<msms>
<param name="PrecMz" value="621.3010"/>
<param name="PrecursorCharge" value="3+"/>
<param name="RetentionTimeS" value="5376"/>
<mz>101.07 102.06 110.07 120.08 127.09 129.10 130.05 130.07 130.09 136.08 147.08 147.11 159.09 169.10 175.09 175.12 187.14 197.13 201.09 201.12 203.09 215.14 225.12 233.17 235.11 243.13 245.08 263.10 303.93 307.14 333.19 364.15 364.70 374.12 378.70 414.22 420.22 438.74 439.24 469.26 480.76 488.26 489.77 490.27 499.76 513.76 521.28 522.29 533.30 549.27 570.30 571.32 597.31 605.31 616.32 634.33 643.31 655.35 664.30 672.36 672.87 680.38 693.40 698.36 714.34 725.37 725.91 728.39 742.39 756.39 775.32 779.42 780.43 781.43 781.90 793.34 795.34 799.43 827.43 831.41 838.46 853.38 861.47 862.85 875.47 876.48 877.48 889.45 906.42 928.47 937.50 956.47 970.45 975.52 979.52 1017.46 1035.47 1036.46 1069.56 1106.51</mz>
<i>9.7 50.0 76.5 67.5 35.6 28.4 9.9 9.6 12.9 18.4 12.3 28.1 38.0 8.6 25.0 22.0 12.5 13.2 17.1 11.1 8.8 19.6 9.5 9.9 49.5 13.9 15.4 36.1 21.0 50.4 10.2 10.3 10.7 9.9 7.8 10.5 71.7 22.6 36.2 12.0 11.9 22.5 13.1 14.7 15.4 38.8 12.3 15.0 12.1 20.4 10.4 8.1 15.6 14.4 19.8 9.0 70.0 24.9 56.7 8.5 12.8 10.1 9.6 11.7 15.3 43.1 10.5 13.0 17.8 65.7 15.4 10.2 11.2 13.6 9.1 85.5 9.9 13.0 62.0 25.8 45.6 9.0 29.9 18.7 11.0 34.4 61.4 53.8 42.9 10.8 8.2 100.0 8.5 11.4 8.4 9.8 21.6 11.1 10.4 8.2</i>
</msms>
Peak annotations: 102.06: immonium E; 127.09: b2-NH3++; 129.10: y1-H2O+; 130.09: y1-NH3+; 147.11: y1+; 307.14: y2+; 374.12: internal DEE; 378.70: b6++; 414.22: b7++; 420.22: y3+; 549.27: y4+; 643.31: b5+; 664.30: y5+; 728.39: a6+; 756.39: b6+; 775.32: y6-H2O+; 793.34: y6+; 799.43: a7+; 827.43: b7+; 906.42: y7+; 928.47: a8+; 956.47: b8+; 1017.46: y8-H2O+; 1035.47: y8+; 1069.56: b9+; 1106.51: y9+
Possible peptides:
- LRDEELAELEDELC(+57.02)K | 0.99
Formula: C77H128N20O31S
Monoisotopic mass: 1860.8775 Da
Error: +2.0 ppm
Bond coverage: 10 of 14
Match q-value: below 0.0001
Organism: Mus musculus
Residues the ladder does not order: L1-E5

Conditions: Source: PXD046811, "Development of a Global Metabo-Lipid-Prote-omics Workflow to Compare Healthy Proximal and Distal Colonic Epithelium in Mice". This sample is of Mus musculus origin. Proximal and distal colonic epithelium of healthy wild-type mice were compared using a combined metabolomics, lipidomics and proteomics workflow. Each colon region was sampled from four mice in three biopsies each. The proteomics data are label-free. Sample conditions: genotype: wild type; health: healthy. Protein digestion was performed with trypsin. The fragmentation method was HCD, and the measurements were made on Q Exactive HF-X.